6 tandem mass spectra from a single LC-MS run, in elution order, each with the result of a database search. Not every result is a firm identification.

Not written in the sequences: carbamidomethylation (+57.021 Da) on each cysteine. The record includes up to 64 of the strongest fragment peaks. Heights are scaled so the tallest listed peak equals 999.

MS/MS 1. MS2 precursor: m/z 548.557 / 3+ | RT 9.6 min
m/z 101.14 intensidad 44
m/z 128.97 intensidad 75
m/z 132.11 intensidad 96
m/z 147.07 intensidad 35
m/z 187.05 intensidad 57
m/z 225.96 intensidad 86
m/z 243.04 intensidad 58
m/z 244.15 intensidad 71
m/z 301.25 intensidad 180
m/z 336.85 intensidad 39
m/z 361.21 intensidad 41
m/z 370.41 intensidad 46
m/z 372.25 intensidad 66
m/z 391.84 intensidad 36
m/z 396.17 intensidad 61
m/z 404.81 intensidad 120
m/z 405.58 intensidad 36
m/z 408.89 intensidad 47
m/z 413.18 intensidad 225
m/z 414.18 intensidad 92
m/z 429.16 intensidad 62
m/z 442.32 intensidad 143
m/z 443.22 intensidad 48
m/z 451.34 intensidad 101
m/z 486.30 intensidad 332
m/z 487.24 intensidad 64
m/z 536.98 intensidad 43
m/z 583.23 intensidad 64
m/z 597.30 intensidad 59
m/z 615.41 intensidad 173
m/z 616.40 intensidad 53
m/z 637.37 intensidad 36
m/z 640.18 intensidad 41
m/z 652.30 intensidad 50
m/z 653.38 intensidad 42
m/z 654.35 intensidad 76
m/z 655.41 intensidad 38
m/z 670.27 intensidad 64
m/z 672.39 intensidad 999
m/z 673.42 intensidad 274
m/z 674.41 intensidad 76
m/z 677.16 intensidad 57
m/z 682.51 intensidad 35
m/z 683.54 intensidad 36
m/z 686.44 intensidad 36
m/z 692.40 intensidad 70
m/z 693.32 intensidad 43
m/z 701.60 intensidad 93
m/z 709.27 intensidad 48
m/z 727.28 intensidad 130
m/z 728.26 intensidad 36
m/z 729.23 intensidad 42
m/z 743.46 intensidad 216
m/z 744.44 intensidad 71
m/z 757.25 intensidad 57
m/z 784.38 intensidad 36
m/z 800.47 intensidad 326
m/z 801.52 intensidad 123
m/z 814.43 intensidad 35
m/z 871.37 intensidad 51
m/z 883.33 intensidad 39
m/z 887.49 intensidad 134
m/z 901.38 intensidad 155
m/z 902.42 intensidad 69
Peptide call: no confident match

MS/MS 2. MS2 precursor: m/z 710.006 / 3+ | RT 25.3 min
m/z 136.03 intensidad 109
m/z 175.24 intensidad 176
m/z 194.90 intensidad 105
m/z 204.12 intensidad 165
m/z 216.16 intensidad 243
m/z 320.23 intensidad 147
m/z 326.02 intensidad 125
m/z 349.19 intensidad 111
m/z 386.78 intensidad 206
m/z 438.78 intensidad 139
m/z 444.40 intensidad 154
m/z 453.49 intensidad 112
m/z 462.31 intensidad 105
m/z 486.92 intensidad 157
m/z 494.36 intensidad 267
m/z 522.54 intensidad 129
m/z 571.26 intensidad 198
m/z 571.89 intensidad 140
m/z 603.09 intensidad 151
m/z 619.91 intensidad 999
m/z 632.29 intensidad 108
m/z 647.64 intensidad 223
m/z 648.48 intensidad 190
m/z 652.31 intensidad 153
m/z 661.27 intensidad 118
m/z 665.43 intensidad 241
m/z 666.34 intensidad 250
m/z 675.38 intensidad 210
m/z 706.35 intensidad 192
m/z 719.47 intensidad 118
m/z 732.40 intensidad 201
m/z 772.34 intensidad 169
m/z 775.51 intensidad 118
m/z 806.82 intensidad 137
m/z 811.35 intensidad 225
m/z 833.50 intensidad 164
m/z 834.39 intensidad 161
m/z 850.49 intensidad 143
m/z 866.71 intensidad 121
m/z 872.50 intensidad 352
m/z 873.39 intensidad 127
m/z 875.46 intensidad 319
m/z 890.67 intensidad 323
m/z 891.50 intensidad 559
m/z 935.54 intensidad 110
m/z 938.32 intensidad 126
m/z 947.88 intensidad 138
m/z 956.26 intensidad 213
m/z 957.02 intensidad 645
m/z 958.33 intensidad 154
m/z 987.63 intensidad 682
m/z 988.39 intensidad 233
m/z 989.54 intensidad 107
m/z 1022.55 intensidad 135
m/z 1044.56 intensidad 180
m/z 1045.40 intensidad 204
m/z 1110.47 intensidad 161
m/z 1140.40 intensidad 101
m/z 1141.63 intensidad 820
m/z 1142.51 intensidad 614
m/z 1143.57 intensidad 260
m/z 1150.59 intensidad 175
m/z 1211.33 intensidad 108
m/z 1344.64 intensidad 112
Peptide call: SQPNHTPAGPPGPSSNPVSN[Deamidated]GK
Confidence in the match: 65%
Competing matches: SQPNHTPAGPPGPSSN[Deamidated]PVSNGK (confidence 10%); none of these (confidence 25%)
Same sequence; the site is what is uncertain.
Matched peaks for the first candidate:
m/z 136.03 intensidad 109 [n/a]
m/z 175.24 intensidad 176 [n/a]
m/z 194.90 intensidad 105 [n/a]
m/z 204.12 intensidad 165 [n/a]
m/z 216.16 intensidad 243 [b2]
m/z 320.23 intensidad 147 [n/a]
m/z 326.02 intensidad 125 [n/a]
m/z 349.19 intensidad 111 [n/a]
m/z 386.78 intensidad 206 [n/a]
m/z 438.78 intensidad 139 [n/a]
m/z 444.40 intensidad 154 [n/a]
m/z 453.49 intensidad 112 [n/a]
m/z 462.31 intensidad 105 [n/a]
m/z 486.92 intensidad 157 [n/a]
m/z 494.36 intensidad 267 [b10 2+ or y10 2+]
m/z 522.54 intensidad 129 [n/a]
m/z 571.26 intensidad 198 [b12 2+ or y12 2+]
m/z 571.89 intensidad 140 [n/a]
m/z 603.09 intensidad 151 [n/a]
m/z 619.91 intensidad 999 [y13 2+ or b13 2+]
m/z 632.29 intensidad 108 [n/a]
m/z 647.64 intensidad 223 [n/a]
m/z 648.48 intensidad 190 [n/a]
m/z 652.31 intensidad 153 [n/a]
m/z 661.27 intensidad 118 [n/a]
m/z 665.43 intensidad 241 [b6]
m/z 666.34 intensidad 250 [n/a]
m/z 675.38 intensidad 210 [n/a]
m/z 706.35 intensidad 192 [n/a]
m/z 719.47 intensidad 118 [n/a]
m/z 732.40 intensidad 201 [y16 2+]
m/z 772.34 intensidad 169 [n/a]
m/z 775.51 intensidad 118 [n/a]
m/z 806.82 intensidad 137 [n/a]
m/z 811.35 intensidad 225 [n/a]
m/z 833.50 intensidad 164 [b8]
m/z 834.39 intensidad 161 [n/a]
m/z 850.49 intensidad 143 [n/a]
m/z 866.71 intensidad 121 [n/a]
m/z 872.50 intensidad 352 [b9-H2O or y9-H2O]
m/z 873.39 intensidad 127 [n/a]
m/z 875.46 intensidad 319 [n/a]
m/z 890.67 intensidad 323 [y9 or b9]
m/z 891.50 intensidad 559 [n/a]
m/z 935.54 intensidad 110 [n/a]
m/z 938.32 intensidad 126 [n/a]
m/z 947.88 intensidad 138 [n/a]
m/z 956.26 intensidad 213 [n/a]
m/z 957.02 intensidad 645 [y20 2+]
m/z 958.33 intensidad 154 [n/a]
m/z 987.63 intensidad 682 [y10 or b10]
m/z 988.39 intensidad 233 [n/a]
m/z 989.54 intensidad 107 [n/a]
m/z 1022.55 intensidad 135 [n/a]
m/z 1044.56 intensidad 180 [y11]
m/z 1045.40 intensidad 204 [n/a]
m/z 1110.47 intensidad 161 [n/a]
m/z 1140.40 intensidad 101 [n/a]
m/z 1141.63 intensidad 820 [y12 or b12]
m/z 1142.51 intensidad 614 [n/a]
m/z 1143.57 intensidad 260 [n/a]
m/z 1150.59 intensidad 175 [n/a]
m/z 1211.33 intensidad 108 [n/a]
m/z 1344.64 intensidad 112 [n/a]

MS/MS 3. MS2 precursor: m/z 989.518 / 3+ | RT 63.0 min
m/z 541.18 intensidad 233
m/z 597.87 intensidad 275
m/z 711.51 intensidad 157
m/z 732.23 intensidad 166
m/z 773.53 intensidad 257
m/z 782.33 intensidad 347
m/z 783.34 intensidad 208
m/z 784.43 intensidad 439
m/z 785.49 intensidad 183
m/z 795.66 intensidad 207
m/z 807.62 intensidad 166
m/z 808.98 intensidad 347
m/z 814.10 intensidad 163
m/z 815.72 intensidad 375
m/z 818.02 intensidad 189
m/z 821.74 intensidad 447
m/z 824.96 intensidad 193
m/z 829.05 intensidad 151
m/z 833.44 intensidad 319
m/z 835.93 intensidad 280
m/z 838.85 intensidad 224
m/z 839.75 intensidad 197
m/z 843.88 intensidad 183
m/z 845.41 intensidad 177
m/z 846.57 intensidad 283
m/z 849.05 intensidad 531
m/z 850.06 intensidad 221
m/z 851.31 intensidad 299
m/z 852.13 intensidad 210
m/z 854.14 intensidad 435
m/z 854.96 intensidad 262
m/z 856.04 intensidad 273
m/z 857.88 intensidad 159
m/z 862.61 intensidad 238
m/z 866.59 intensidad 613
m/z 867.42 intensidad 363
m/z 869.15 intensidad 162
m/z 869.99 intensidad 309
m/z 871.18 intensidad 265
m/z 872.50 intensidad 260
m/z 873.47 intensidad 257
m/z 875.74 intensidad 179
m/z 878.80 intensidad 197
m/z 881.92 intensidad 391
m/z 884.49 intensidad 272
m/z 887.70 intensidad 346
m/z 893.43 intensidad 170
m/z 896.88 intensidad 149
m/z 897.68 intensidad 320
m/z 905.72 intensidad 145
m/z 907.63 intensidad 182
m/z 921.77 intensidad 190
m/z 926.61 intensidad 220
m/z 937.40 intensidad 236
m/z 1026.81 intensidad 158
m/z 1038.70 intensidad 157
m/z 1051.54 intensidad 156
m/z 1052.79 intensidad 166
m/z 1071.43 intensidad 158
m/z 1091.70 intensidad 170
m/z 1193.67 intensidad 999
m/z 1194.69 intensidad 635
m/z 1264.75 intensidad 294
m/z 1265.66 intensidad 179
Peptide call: ALQRPSAAAPQAEN[Deamidated]GPAAAPAVAAPAATEAPK
Confidence in the match: 65%
Competing matches: none of these (confidence 35%)
Matched peaks:
m/z 541.18 intensidad 233 [n/a]
m/z 597.87 intensidad 275 [n/a]
m/z 711.51 intensidad 157 [n/a]
m/z 732.23 intensidad 166 [n/a]
m/z 773.53 intensidad 257 [n/a]
m/z 782.33 intensidad 347 [n/a]
m/z 783.34 intensidad 208 [n/a]
m/z 784.43 intensidad 439 [y8]
m/z 785.49 intensidad 183 [y8 13C]
m/z 795.66 intensidad 207 [b8]
m/z 807.62 intensidad 166 [n/a]
m/z 808.98 intensidad 347 [n/a]
m/z 814.10 intensidad 163 [n/a]
m/z 815.72 intensidad 375 [n/a]
m/z 818.02 intensidad 189 [n/a]
m/z 821.74 intensidad 447 [n/a]
m/z 824.96 intensidad 193 [n/a]
m/z 829.05 intensidad 151 [n/a]
m/z 833.44 intensidad 319 [n/a]
m/z 835.93 intensidad 280 [n/a]
m/z 838.85 intensidad 224 [n/a]
m/z 839.75 intensidad 197 [n/a]
m/z 843.88 intensidad 183 [n/a]
m/z 845.41 intensidad 177 [n/a]
m/z 846.57 intensidad 283 [n/a]
m/z 849.05 intensidad 531 [n/a]
m/z 850.06 intensidad 221 [n/a]
m/z 851.31 intensidad 299 [n/a]
m/z 852.13 intensidad 210 [n/a]
m/z 854.14 intensidad 435 [n/a]
m/z 854.96 intensidad 262 [n/a]
m/z 856.04 intensidad 273 [n/a]
m/z 857.88 intensidad 159 [n/a]
m/z 862.61 intensidad 238 [n/a]
m/z 866.59 intensidad 613 [b9]
m/z 867.42 intensidad 363 [b9 13C]
m/z 869.15 intensidad 162 [n/a]
m/z 869.99 intensidad 309 [n/a]
m/z 871.18 intensidad 265 [n/a]
m/z 872.50 intensidad 260 [n/a]
m/z 873.47 intensidad 257 [n/a]
m/z 875.74 intensidad 179 [n/a]
m/z 878.80 intensidad 197 [n/a]
m/z 881.92 intensidad 391 [n/a]
m/z 884.49 intensidad 272 [n/a]
m/z 887.70 intensidad 346 [b19 2+]
m/z 893.43 intensidad 170 [n/a]
m/z 896.88 intensidad 149 [n/a]
m/z 897.68 intensidad 320 [n/a]
m/z 905.72 intensidad 145 [n/a]
m/z 907.63 intensidad 182 [n/a]
m/z 921.77 intensidad 190 [n/a]
m/z 926.61 intensidad 220 [y10]
m/z 937.40 intensidad 236 [n/a]
m/z 1026.81 intensidad 158 [n/a]
m/z 1038.70 intensidad 157 [n/a]
m/z 1051.54 intensidad 156 [n/a]
m/z 1052.79 intensidad 166 [n/a]
m/z 1071.43 intensidad 158 [n/a]
m/z 1091.70 intensidad 170 [b11]
m/z 1193.67 intensidad 999 [y13]
m/z 1194.69 intensidad 635 [y13 13C]
m/z 1264.75 intensidad 294 [y14]
m/z 1265.66 intensidad 179 [y14 13C]

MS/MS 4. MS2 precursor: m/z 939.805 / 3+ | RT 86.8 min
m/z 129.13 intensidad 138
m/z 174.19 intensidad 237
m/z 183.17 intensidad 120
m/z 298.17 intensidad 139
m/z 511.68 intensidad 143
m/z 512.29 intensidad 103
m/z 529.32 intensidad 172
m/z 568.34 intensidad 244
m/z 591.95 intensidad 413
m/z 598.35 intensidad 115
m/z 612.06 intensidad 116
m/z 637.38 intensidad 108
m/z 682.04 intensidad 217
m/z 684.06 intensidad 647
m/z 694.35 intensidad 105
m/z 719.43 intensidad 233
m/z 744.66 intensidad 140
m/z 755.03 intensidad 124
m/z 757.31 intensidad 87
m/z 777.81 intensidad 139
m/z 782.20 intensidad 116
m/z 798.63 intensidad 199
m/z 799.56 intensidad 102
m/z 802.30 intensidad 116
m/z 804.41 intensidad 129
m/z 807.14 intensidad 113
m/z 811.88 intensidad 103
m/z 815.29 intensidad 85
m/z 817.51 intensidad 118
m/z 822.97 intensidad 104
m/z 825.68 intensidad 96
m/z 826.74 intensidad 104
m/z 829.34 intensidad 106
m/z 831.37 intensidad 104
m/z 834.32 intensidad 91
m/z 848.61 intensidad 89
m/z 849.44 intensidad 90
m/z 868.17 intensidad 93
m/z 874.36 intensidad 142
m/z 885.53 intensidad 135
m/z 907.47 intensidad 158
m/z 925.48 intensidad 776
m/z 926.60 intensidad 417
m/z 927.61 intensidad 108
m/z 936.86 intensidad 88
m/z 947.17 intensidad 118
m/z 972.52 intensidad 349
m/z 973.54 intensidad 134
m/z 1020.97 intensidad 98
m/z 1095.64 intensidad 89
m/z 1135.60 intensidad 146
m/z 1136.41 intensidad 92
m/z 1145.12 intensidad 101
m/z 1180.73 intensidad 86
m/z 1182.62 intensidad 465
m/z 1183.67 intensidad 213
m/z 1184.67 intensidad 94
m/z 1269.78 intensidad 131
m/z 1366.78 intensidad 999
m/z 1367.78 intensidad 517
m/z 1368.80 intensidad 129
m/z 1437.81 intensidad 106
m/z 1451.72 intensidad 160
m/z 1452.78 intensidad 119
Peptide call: PGTMAAGGGGPAPLSSAAPSPLSSSLGTAGHR
Confidence in the match: 90%
Elemental formula: C118H193N37O41S | Calculated monoisotopic mass: 2816.3875 Da | Species: Homo sapiens | Order not shown by the fragments: P1-A6, P11-A12, P13-L14, P21-L22, S24-L26, G27-R32
Matched peaks:
m/z 129.13 intensidad 138 [n/a]
m/z 174.19 intensidad 237 [n/a]
m/z 183.17 intensidad 120 [n/a]
m/z 298.17 intensidad 139 [n/a]
m/z 511.68 intensidad 143 [n/a]
m/z 512.29 intensidad 103 [n/a]
m/z 529.32 intensidad 172 [b6]
m/z 568.34 intensidad 244 [b7-H2O or b14 2+]
m/z 591.95 intensidad 413 [y12 2+]
m/z 598.35 intensidad 115 [y6]
m/z 612.06 intensidad 116 [n/a]
m/z 637.38 intensidad 108 [n/a]
m/z 682.04 intensidad 217 [b17-H2O 2+ or y22-H2O 3+]
m/z 684.06 intensidad 647 [y14 2+]
m/z 694.35 intensidad 105 [n/a]
m/z 719.43 intensidad 233 [y15 2+]
m/z 744.66 intensidad 140 [n/a]
m/z 755.03 intensidad 124 [y16 2+]
m/z 757.31 intensidad 87 [b10]
m/z 777.81 intensidad 139 [n/a]
m/z 782.20 intensidad 116 [n/a]
m/z 798.63 intensidad 199 [y17 2+]
m/z 799.56 intensidad 102 [n/a]
m/z 802.30 intensidad 116 [n/a]
m/z 804.41 intensidad 129 [n/a]
m/z 807.14 intensidad 113 [n/a]
m/z 811.88 intensidad 103 [n/a]
m/z 815.29 intensidad 85 [n/a]
m/z 817.51 intensidad 118 [n/a]
m/z 822.97 intensidad 104 [n/a]
m/z 825.68 intensidad 96 [n/a]
m/z 826.74 intensidad 104 [n/a]
m/z 829.34 intensidad 106 [n/a]
m/z 831.37 intensidad 104 [n/a]
m/z 834.32 intensidad 91 [n/a]
m/z 848.61 intensidad 89 [n/a]
m/z 849.44 intensidad 90 [n/a]
m/z 868.17 intensidad 93 [n/a]
m/z 874.36 intensidad 142 [n/a]
m/z 885.53 intensidad 135 [y9]
m/z 907.47 intensidad 158 [b12-H2O]
m/z 925.48 intensidad 776 [b12]
m/z 926.60 intensidad 417 [b12 13C]
m/z 927.61 intensidad 108 [n/a]
m/z 936.86 intensidad 88 [n/a]
m/z 947.17 intensidad 118 [y20 2+]
m/z 972.52 intensidad 349 [y10]
m/z 973.54 intensidad 134 [y10 13C]
m/z 1020.97 intensidad 98 [n/a]
m/z 1095.64 intensidad 89 [n/a]
m/z 1135.60 intensidad 146 [b14]
m/z 1136.41 intensidad 92 [b14 13C]
m/z 1145.12 intensidad 101 [y26 2+]
m/z 1180.73 intensidad 86 [y27 2+ or b28-H2O 2+]
m/z 1182.62 intensidad 465 [y12]
m/z 1183.67 intensidad 213 [y12 13C]
m/z 1184.67 intensidad 94 [n/a]
m/z 1269.78 intensidad 131 [y13]
m/z 1366.78 intensidad 999 [y14]
m/z 1367.78 intensidad 517 [y14 13C]
m/z 1368.80 intensidad 129 [n/a]
m/z 1437.81 intensidad 106 [y15]
m/z 1451.72 intensidad 160 [b18]
m/z 1452.78 intensidad 119 [b18 13C]

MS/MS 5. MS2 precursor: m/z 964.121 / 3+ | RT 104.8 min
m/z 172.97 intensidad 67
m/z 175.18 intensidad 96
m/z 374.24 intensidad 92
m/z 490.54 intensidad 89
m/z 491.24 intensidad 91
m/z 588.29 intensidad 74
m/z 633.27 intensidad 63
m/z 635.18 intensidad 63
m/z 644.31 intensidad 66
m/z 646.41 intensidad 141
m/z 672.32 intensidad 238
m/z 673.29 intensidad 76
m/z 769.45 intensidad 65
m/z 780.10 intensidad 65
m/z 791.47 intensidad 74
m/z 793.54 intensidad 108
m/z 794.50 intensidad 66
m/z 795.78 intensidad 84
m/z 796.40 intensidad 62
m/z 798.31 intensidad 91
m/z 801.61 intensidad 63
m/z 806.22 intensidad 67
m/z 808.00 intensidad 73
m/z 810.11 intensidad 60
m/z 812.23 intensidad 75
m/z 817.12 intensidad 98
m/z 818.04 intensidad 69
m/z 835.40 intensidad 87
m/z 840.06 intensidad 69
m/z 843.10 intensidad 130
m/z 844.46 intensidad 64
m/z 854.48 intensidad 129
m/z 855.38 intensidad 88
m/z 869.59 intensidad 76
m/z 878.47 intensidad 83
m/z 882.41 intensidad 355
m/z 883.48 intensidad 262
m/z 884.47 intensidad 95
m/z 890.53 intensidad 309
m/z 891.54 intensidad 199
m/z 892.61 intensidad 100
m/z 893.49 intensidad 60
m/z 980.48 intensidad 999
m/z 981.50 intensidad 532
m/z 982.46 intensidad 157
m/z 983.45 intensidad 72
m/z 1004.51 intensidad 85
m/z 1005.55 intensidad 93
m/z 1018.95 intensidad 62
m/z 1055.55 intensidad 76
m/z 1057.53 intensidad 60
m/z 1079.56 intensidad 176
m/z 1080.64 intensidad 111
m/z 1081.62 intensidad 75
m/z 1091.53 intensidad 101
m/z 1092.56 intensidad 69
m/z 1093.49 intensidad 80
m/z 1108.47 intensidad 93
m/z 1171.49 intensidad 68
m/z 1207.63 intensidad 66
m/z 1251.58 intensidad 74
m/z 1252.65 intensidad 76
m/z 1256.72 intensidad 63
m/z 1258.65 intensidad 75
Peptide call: SLTTECHLLDSPGLNCSNPFTQLER via the M+1 peak
Confidence in the match: 45%
Competing matches: SLTTECHLLDSPGLN[Deamidated]CSNPFTQLER (confidence 10%); none of these (confidence 45%)
A deamidated peptide is hard to tell from a heavier isotope of the unmodified one.
Matched peaks for the first candidate:
m/z 172.97 intensidad 67 [n/a]
m/z 175.18 intensidad 96 [y1]
m/z 374.24 intensidad 92 [n/a]
m/z 490.54 intensidad 89 [n/a]
m/z 491.24 intensidad 91 [n/a]
m/z 588.29 intensidad 74 [n/a]
m/z 633.27 intensidad 63 [n/a]
m/z 635.18 intensidad 63 [n/a]
m/z 644.31 intensidad 66 [n/a]
m/z 646.41 intensidad 141 [y5]
m/z 672.32 intensidad 238 [n/a]
m/z 673.29 intensidad 76 [n/a]
m/z 769.45 intensidad 65 [n/a]
m/z 780.10 intensidad 65 [n/a]
m/z 791.47 intensidad 74 [n/a]
m/z 793.54 intensidad 108 [y6]
m/z 794.50 intensidad 66 [y6 13C]
m/z 795.78 intensidad 84 [n/a]
m/z 796.40 intensidad 62 [n/a]
m/z 798.31 intensidad 91 [n/a]
m/z 801.61 intensidad 63 [n/a]
m/z 806.22 intensidad 67 [n/a]
m/z 808.00 intensidad 73 [y14-H2O 2+]
m/z 810.11 intensidad 60 [n/a]
m/z 812.23 intensidad 75 [n/a]
m/z 817.12 intensidad 98 [y14 2+]
m/z 818.04 intensidad 69 [n/a]
m/z 835.40 intensidad 87 [n/a]
m/z 840.06 intensidad 69 [n/a]
m/z 843.10 intensidad 130 [n/a]
m/z 844.46 intensidad 64 [n/a]
m/z 854.48 intensidad 129 [n/a]
m/z 855.38 intensidad 88 [n/a]
m/z 869.59 intensidad 76 [n/a]
m/z 878.47 intensidad 83 [n/a]
m/z 882.41 intensidad 355 [n/a]
m/z 883.48 intensidad 262 [n/a]
m/z 884.47 intensidad 95 [n/a]
m/z 890.53 intensidad 309 [y7]
m/z 891.54 intensidad 199 [y7 13C]
m/z 892.61 intensidad 100 [n/a]
m/z 893.49 intensidad 60 [n/a]
m/z 980.48 intensidad 999 [n/a]
m/z 981.50 intensidad 532 [n/a]
m/z 982.46 intensidad 157 [n/a]
m/z 983.45 intensidad 72 [n/a]
m/z 1004.51 intensidad 85 [y8]
m/z 1005.55 intensidad 93 [n/a]
m/z 1018.95 intensidad 62 [n/a]
m/z 1055.55 intensidad 76 [b9]
m/z 1057.53 intensidad 60 [n/a]
m/z 1079.56 intensidad 176 [n/a]
m/z 1080.64 intensidad 111 [n/a]
m/z 1081.62 intensidad 75 [n/a]
m/z 1091.53 intensidad 101 [y9]
m/z 1092.56 intensidad 69 [y9 13C]
m/z 1093.49 intensidad 80 [n/a]
m/z 1108.47 intensidad 93 [n/a]
m/z 1171.49 intensidad 68 [n/a]
m/z 1207.63 intensidad 66 [n/a]
m/z 1251.58 intensidad 74 [y10]
m/z 1252.65 intensidad 76 [n/a]
m/z 1256.72 intensidad 63 [n/a]
m/z 1258.65 intensidad 75 [n/a]

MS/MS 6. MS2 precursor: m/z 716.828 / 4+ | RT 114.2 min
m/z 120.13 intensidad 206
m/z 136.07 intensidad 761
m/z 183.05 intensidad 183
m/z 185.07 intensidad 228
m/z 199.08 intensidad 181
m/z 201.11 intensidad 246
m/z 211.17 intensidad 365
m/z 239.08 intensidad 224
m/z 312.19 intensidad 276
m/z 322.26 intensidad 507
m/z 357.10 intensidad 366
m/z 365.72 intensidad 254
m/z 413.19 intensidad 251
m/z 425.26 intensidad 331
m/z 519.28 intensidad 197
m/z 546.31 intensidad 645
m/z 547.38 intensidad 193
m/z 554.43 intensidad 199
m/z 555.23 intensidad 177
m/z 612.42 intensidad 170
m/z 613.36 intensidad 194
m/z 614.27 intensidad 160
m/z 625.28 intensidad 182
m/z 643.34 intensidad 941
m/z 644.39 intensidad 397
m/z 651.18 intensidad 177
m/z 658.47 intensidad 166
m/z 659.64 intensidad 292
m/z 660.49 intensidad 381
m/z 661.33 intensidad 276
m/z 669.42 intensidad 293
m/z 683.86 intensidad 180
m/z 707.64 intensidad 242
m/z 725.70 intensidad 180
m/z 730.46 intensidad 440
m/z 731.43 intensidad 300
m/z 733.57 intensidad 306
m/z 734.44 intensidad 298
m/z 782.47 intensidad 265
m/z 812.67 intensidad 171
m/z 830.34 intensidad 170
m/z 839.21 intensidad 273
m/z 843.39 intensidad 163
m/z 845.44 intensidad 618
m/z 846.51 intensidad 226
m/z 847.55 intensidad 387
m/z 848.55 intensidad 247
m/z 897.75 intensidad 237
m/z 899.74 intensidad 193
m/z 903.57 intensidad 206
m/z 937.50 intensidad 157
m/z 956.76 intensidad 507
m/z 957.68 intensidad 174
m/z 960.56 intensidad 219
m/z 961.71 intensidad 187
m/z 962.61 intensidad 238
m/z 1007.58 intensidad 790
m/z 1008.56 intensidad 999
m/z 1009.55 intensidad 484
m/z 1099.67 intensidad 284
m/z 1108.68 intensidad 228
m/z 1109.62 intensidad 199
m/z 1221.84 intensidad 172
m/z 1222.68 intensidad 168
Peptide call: RNHFAYYNYHTYEDGSDSRDKPK via the M+1 peak
Confidence in the match: 95%
Elemental formula: C126H175N37O41 | Calculated monoisotopic mass: 2862.2746 Da | Species: Homo sapiens | Order not shown by the fragments: R1-Y7, Y9-H10, T11-S16, R19-K23
Matched peaks:
m/z 120.13 intensidad 206 [Imm-F]
m/z 136.07 intensidad 761 [Imm-Y]
m/z 183.05 intensidad 183 [n/a]
m/z 185.07 intensidad 228 [n/a]
m/z 199.08 intensidad 181 [n/a]
m/z 201.11 intensidad 246 [n/a]
m/z 211.17 intensidad 365 [n/a]
m/z 239.08 intensidad 224 [n/a]
m/z 312.19 intensidad 276 [n/a]
m/z 322.26 intensidad 507 [y5 2+]
m/z 357.10 intensidad 366 [n/a]
m/z 365.72 intensidad 254 [y6 2+]
m/z 413.19 intensidad 251 [n/a]
m/z 425.26 intensidad 331 [n/a]
m/z 519.28 intensidad 197 [n/a]
m/z 546.31 intensidad 645 [n/a]
m/z 547.38 intensidad 193 [n/a]
m/z 554.43 intensidad 199 [n/a]
m/z 555.23 intensidad 177 [n/a]
m/z 612.42 intensidad 170 [n/a]
m/z 613.36 intensidad 194 [n/a]
m/z 614.27 intensidad 160 [n/a]
m/z 625.28 intensidad 182 [y5-H2O]
m/z 643.34 intensidad 941 [y5]
m/z 644.39 intensidad 397 [y5 13C]
m/z 651.18 intensidad 177 [n/a]
m/z 658.47 intensidad 166 [n/a]
m/z 659.64 intensidad 292 [n/a]
m/z 660.49 intensidad 381 [n/a]
m/z 661.33 intensidad 276 [n/a]
m/z 669.42 intensidad 293 [n/a]
m/z 683.86 intensidad 180 [b10 2+]
m/z 707.64 intensidad 242 [n/a]
m/z 725.70 intensidad 180 [n/a]
m/z 730.46 intensidad 440 [y6]
m/z 731.43 intensidad 300 [n/a]
m/z 733.57 intensidad 306 [n/a]
m/z 734.44 intensidad 298 [n/a]
m/z 782.47 intensidad 265 [n/a]
m/z 812.67 intensidad 171 [n/a]
m/z 830.34 intensidad 170 [n/a]
m/z 839.21 intensidad 273 [n/a]
m/z 843.39 intensidad 163 [n/a]
m/z 845.44 intensidad 618 [y7]
m/z 846.51 intensidad 226 [y7 13C]
m/z 847.55 intensidad 387 [n/a]
m/z 848.55 intensidad 247 [n/a]
m/z 897.75 intensidad 237 [n/a]
m/z 899.74 intensidad 193 [y15 2+]
m/z 903.57 intensidad 206 [n/a]
m/z 937.50 intensidad 157 [n/a]
m/z 956.76 intensidad 507 [y16 2+]
m/z 957.68 intensidad 174 [n/a]
m/z 960.56 intensidad 219 [n/a]
m/z 961.71 intensidad 187 [n/a]
m/z 962.61 intensidad 238 [n/a]
m/z 1007.58 intensidad 790 [n/a]
m/z 1008.56 intensidad 999 [n/a]
m/z 1009.55 intensidad 484 [n/a]
m/z 1099.67 intensidad 284 [n/a]
m/z 1108.68 intensidad 228 [n/a]
m/z 1109.62 intensidad 199 [n/a]
m/z 1221.84 intensidad 172 [n/a]
m/z 1222.68 intensidad 168 [n/a]

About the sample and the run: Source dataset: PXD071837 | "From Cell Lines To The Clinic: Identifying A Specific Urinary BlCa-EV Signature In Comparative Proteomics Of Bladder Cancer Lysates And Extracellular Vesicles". The sample was sourced from Homo sapiens. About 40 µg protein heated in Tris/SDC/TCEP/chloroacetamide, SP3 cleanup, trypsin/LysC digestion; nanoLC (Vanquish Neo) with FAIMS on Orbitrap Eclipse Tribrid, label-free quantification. Protein cleavage by trypsin. For these measurements the instrument was Orbitrap Eclipse and fragmentation was done by HCD. Fragment tolerance: 0.5 m/z.